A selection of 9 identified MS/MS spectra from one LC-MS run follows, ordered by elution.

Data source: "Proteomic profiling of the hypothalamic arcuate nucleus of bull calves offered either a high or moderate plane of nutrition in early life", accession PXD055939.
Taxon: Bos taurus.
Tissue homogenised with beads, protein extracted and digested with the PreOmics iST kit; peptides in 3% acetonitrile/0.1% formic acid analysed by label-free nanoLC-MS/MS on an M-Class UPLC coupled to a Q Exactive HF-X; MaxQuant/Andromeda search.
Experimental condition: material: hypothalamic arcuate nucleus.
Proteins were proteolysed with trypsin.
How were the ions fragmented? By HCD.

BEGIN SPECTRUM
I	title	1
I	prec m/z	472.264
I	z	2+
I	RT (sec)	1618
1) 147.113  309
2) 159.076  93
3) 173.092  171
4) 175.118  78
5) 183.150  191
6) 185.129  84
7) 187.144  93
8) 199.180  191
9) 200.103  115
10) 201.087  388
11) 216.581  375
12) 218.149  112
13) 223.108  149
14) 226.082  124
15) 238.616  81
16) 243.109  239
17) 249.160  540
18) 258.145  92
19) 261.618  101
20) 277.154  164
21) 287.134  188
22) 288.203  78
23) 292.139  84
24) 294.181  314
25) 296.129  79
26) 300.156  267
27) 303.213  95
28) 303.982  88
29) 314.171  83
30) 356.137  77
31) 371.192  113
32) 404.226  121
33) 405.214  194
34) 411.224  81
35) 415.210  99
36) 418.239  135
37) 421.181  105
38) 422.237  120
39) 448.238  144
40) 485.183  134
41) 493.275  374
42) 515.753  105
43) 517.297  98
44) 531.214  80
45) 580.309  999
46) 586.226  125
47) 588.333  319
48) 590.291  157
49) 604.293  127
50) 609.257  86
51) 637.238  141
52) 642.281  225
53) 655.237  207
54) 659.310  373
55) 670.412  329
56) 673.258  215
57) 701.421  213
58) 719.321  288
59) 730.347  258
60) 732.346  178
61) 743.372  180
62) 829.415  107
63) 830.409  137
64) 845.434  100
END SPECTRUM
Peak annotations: 147.11: y1+ | 218.15: y2+ | 517.30: y5+ | 588.33: y6+ | 701.42: y7+ | 243.11: b2+ | 226.08: b2-NH3+
Proposed peptide: NQIAAEVAK
Match confidence: 90%
Calculated mass: 942.5134 Da
Residues the ladder does not order: N1-Q2, A5-V7

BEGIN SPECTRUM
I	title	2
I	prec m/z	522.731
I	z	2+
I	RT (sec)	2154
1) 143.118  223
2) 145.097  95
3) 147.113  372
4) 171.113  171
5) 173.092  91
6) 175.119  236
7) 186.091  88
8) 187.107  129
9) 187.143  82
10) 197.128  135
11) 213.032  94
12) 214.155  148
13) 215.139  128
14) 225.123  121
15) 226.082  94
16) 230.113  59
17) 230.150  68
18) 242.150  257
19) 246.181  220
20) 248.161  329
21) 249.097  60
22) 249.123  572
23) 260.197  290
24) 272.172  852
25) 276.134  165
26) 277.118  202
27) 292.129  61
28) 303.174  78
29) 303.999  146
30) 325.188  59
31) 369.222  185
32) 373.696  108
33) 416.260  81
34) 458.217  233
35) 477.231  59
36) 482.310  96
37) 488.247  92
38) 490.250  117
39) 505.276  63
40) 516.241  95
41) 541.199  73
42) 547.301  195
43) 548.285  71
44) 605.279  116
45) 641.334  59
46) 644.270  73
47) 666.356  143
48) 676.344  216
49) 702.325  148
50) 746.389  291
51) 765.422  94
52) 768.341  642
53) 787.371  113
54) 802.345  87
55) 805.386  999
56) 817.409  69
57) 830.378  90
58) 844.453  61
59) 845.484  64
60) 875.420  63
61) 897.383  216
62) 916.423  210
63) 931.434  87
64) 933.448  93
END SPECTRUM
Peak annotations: 147.11: y1+ | 246.18: y2+ | 490.25: y4+ | 605.28: y5+ | 768.34: y6+ | 897.38: y7+ | 277.12: b2+ | 249.12: a2+
Proposed peptide: FEYDEDVK
Match confidence: 99%
Calculated mass: 1043.4448 Da
Residues the ladder does not order: E5-D6

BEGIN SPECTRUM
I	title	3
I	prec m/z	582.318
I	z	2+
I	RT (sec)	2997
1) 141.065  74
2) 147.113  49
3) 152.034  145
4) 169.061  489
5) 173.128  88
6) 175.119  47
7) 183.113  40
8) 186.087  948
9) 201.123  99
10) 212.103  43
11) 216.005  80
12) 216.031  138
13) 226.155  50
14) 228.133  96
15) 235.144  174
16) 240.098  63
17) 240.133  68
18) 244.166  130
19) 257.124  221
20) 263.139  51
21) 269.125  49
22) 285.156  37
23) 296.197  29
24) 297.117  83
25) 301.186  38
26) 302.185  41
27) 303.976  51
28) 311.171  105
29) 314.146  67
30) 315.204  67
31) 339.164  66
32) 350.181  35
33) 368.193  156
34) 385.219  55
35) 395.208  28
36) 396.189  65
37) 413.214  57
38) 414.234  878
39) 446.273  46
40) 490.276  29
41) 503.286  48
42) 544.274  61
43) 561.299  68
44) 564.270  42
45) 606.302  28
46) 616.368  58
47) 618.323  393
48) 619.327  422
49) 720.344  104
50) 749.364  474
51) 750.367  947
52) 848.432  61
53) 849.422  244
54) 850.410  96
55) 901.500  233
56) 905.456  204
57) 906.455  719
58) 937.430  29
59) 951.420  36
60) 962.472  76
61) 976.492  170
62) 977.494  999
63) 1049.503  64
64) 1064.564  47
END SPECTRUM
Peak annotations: 147.11: y1+ | 315.20: y3+ | 503.29: y5+ | 616.37: y6+ | 901.50: y9+ | 1064.56: y10+ | 263.14: b2+ | 201.12: y2-NH3+ | 414.23: y8-NH3++ | 235.14: a2+
Proposed peptide: VYGDIISTPAK
Match confidence: 90%
Next best: VYGDIISTAPK (confidence 5%)
Calculated mass: 1162.6234 Da
Residues the ladder does not order: G3-I5, S7-T8, P9-A10
Another precursor seems to contribute: GQAGVM[Oxidation]GFPGPK (2+, m/z 581.29): 186.09: b2+ | 244.17: y2+ | 257.12: b3+ | 301.19: y3+ | 314.15: b4+ | 413.21: b5+ | 749.36: y7+ | 848.43: y8+ | 905.46: y9+ | 976.49: y10+

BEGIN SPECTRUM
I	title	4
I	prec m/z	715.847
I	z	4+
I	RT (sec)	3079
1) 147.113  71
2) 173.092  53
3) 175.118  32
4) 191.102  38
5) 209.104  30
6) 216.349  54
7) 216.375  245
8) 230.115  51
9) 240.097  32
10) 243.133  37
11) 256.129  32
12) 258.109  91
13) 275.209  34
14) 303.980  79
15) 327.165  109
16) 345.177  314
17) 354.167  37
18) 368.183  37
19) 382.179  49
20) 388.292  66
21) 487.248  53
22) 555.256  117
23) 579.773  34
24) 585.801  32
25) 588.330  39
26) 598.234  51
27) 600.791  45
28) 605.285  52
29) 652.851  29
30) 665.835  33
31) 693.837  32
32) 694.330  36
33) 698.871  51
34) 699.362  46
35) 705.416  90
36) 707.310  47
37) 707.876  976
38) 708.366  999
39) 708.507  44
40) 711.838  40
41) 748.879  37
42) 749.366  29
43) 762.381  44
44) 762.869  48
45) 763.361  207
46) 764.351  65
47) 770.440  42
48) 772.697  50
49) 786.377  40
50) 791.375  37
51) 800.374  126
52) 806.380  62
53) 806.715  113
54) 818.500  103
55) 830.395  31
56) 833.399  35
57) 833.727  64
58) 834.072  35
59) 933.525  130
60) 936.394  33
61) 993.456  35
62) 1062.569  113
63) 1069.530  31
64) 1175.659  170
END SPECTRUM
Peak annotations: 191.10: y2+ | 345.18: y4+ | 555.26: b5+ | 763.36: b7+ | 382.18: b7++ | 487.25: b9++ | 693.84: b14++ | 762.38: b15++ | 772.70: b23+++ | 806.38: b24+++ | 173.09: y2-H2O+ | 230.12: y3-H2O+ | 327.17: y4-H2O+ | 1069.53: b10-NH3+ | 256.13: internal PGT | 806.72: b24+++ isotope
Proposed peptide: REGPDAHPILAGDGHPELGSDGHTVPGTA
Match confidence: 90%
Calculated mass: 2859.3536 Da
Residues the ladder does not order: R1-D5, A6-H7, P8-I9, L10-G14, P16-H23, P26-G27, T28-A29

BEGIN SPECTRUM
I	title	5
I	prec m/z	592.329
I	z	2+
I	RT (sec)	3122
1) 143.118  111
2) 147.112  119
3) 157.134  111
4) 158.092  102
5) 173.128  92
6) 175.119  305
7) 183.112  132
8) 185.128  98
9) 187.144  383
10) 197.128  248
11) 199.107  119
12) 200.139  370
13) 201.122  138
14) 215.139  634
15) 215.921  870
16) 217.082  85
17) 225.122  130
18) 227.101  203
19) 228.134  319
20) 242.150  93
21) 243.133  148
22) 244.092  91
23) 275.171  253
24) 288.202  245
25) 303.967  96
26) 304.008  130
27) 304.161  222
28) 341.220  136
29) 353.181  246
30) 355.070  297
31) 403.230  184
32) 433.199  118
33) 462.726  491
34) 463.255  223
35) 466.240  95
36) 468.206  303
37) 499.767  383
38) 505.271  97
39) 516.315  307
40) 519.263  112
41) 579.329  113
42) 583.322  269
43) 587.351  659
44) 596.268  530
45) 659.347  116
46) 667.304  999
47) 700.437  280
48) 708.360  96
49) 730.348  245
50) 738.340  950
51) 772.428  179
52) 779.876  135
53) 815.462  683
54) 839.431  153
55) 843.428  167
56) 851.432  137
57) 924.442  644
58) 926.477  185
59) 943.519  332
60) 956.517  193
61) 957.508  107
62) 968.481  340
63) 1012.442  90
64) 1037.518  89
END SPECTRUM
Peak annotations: 147.11: y1+ | 275.17: y3+ | 583.32: y7+ | 730.35: y8+ | 843.43: y9+ | 956.52: y10+ | 228.13: b2+ | 341.22: b3+ | 200.14: a2+
Proposed peptide: NIILM[Oxidation]GPPGAGK
Match confidence: 90%
Calculated mass: 1182.6431 Da
Residues the ladder does not order: N1-I2, G6-G9, A10-G11
Another precursor seems to contribute: KHEAIETDIAAYEER (3+, m/z 592.29): 175.12: y1+ | 304.16: y2+ | 433.20: y3+ | 466.24: b4+ | 596.27: y4+ | 667.30: y5+ | 708.36: b6+ | 738.34: y6+ | 924.44: b8+ | 1037.52: b9+

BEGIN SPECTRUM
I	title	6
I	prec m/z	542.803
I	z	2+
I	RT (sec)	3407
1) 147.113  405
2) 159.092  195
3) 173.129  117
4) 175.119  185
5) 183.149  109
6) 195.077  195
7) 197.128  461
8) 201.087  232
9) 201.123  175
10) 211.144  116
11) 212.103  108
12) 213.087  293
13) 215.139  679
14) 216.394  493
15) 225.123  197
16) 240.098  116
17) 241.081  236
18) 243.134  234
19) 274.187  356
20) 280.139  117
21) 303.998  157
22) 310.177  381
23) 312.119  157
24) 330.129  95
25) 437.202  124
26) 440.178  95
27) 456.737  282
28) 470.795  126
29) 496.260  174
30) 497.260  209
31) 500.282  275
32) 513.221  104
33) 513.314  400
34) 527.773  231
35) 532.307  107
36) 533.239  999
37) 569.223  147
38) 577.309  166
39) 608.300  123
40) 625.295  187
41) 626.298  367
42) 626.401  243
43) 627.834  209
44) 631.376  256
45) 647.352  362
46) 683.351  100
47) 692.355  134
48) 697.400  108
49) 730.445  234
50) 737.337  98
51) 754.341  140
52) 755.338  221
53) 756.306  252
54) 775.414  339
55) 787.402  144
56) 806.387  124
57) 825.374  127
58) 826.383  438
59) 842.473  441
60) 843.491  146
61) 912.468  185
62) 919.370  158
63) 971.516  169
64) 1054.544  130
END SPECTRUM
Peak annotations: 175.12: y1+ | 513.31: y4+ | 626.40: y5+ | 842.47: y7+ | 971.52: y8+ | 243.13: b2+ | 225.12: b2-H2O+ | 215.14: a2+
Proposed peptide: IETDLPQIR
Match confidence: 99%
Calculated mass: 1083.5924 Da
Residues the ladder does not order: T3-D4, P6-I8
Another precursor seems to contribute: ELETVAAHQFPEVR (3+, m/z 542.61): 274.19: y2+ | 500.28: y4+ | 647.35: y5+ | 775.41: y6+ | 912.47: y7+ | 1054.54: y9+

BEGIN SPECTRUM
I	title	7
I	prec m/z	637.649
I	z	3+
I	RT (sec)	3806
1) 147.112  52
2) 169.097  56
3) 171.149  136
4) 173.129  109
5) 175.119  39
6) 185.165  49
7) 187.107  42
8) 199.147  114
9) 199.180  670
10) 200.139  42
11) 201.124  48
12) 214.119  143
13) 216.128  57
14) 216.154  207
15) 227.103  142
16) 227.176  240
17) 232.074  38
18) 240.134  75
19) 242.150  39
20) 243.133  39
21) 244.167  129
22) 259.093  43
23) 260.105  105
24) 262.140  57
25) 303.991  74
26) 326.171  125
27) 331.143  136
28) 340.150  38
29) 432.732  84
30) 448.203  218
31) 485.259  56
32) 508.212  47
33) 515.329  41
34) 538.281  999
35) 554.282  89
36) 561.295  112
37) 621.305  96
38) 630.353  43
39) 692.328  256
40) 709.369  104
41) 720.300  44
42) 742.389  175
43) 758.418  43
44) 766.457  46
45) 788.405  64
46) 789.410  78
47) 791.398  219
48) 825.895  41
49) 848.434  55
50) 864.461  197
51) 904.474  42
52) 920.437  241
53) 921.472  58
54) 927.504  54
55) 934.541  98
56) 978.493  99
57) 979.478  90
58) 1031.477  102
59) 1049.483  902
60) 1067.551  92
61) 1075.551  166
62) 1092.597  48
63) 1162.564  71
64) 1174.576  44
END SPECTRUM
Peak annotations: 147.11: y1+ | 244.17: y2+ | 864.46: y8+ | 432.73: y8++ | 979.48: y9+ | 709.37: y13++ | 260.11: b2+ | 331.14: b3+ | 720.30: b6+ | 1075.55: y10-NH3+ | 538.28: y10-NH3++ | 326.17: internal PEV | 508.21: internal PSAHD | 554.28: internal PEVID
Proposed peptide: VC[Carbamidomethyl]AYPEVIDPSAHDIPK
Match confidence: 99%
Calculated mass: 1909.9244 Da
Residues the ladder does not order: V1-C2, P5-E6, V7-I8, P10-I15
Another precursor seems to contribute: LIEEVMIGEDK (2+, m/z 638.33): 227.18: b2+ | 262.14: y2+ | 448.20: y4+ | 485.26: b4+ | 692.33: y6+ | 791.40: y7+ | 920.44: y8+ | 1049.48: y9+ | 1162.56: y10+

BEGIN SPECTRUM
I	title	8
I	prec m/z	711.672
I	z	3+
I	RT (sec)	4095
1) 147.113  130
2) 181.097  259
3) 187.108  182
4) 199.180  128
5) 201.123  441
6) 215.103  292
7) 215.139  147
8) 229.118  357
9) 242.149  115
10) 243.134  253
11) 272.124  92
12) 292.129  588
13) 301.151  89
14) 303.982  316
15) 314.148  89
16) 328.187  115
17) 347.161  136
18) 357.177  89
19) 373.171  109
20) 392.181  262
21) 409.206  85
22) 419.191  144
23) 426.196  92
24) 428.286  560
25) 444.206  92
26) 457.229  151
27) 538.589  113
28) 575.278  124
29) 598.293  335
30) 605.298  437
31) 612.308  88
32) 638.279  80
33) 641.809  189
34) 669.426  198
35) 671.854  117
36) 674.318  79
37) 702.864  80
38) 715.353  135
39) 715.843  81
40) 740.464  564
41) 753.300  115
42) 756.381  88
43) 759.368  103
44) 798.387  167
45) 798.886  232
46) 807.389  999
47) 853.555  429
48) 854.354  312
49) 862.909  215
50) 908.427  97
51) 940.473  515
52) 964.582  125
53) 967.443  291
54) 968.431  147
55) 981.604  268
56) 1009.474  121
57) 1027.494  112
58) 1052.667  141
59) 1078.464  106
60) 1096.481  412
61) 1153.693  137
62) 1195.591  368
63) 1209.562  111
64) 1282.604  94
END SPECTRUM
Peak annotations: 605.30: y5+ | 940.47: y8+ | 1027.49: y9+ | 1195.59: y11+ | 598.29: y11++ | 1282.60: y12+ | 641.81: y12++ | 715.35: y13++ | 807.39: y15++ | 1009.47: y18++ | 229.12: b2+ | 392.18: b3+ | 798.39: y15-H2O++ | 798.89: y15-NH3++ | 862.91: y16-NH3++ | 201.12: a2+ | 419.19: internal PSFS
Proposed peptide: DLYQPSFSPASPHTPGFER
Match confidence: 99%
Calculated mass: 2131.9963 Da
Residues the ladder does not order: P5-S6, P9-A10, P12-T14, P15-R19

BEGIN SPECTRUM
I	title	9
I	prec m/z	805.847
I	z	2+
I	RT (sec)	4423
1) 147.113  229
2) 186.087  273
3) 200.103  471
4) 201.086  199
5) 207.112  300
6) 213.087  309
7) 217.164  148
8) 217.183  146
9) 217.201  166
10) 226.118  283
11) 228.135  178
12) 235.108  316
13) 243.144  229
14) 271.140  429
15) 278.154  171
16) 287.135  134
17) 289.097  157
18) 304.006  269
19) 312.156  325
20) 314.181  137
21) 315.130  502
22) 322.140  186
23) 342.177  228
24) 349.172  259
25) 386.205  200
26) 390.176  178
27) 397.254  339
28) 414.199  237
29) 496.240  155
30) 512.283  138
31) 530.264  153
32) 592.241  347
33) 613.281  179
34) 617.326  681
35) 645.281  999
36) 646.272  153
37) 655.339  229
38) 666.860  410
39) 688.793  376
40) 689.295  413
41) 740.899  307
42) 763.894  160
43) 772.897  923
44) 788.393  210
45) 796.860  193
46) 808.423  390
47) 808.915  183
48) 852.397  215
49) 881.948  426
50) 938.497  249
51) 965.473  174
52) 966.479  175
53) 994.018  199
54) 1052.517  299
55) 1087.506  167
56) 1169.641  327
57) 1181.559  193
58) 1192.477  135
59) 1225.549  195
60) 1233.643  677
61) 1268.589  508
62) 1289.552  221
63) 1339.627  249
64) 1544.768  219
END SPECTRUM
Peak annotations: 147.11: y1+ | 349.17: y3+ | 496.24: y4+ | 1289.55: y10+ | 645.28: y10++ | 688.79: y11++ | 235.11: b2+ | 322.14: b3+ | 1225.55: y10-CH4SO+ | 613.28: y10-CH4SO++ | 207.11: a2+ | 689.30: y11++ isotope
Proposed peptide: YASPEM[Oxidation]C[Carbamidomethyl]FLFSDK
Match confidence: 90%
Calculated mass: 1609.6793 Da
Residues the ladder does not order: Y1-A2, P4-L9, S11-D12
Another precursor seems to contribute: GGAEVQIFAPDVPQM[Oxidation]HVIDHIK (3+, m/z 806.42): 186.09: b3+ | 315.13: b4+ | 397.25: y3+ | 414.20: b5+ | 512.28: y4+ | 655.34: b7+ | 1233.64: y10+